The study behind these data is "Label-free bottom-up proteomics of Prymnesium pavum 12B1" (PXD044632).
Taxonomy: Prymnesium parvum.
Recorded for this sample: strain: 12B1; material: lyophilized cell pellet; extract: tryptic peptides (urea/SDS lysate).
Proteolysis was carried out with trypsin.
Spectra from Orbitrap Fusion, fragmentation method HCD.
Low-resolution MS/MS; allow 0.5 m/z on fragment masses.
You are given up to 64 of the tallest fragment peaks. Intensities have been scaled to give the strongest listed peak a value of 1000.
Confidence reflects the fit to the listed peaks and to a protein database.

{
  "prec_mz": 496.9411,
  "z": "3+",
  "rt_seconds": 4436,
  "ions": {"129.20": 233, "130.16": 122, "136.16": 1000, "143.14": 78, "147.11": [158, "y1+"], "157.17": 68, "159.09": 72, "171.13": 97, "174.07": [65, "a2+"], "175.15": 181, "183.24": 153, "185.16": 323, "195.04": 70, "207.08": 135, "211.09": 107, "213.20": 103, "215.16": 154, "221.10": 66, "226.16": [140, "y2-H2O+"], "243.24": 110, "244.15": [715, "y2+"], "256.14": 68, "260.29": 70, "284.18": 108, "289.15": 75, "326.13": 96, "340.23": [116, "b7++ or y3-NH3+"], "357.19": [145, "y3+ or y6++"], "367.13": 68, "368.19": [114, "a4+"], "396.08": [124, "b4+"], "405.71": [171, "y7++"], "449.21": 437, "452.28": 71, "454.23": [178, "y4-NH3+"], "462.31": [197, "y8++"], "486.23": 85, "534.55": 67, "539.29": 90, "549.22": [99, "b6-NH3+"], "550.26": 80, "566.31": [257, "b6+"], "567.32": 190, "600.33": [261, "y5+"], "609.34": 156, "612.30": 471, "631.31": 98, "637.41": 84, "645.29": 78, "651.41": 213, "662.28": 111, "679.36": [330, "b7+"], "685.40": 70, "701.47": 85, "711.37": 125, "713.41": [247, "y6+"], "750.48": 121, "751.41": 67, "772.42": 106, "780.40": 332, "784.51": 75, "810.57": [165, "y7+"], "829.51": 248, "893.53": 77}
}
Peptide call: NSGHIGLPLENIPK
How sure: 99%
Theoretical neutral mass: 1487.8096 Da
Precursor mass error: -5.5 ppm
Matched intensity: 33%
Bond coverage: 7 of 13
Species: Prymnesium parvum
Neutral mass: 1487.801 Da
Order taken from the database: N1-H4, I5-G6, E10-I12